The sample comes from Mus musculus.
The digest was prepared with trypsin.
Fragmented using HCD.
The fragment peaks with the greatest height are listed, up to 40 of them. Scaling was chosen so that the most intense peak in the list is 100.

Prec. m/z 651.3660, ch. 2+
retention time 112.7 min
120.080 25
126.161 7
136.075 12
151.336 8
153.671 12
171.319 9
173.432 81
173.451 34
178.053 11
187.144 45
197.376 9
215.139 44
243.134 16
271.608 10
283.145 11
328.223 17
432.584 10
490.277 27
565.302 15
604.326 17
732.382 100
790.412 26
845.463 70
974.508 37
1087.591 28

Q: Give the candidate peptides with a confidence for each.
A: {"TLLELGANPAFR": "99%"}

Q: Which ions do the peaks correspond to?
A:
732.38	y7
845.46	y8
187.14	a2
215.14	b2
974.51	y9
1087.59	y10
490.28	y4
120.08	imm(F)
604.33	y5
328.22	b3
243.13	internal LE

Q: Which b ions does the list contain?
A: b2 and b3.

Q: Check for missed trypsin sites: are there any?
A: None present.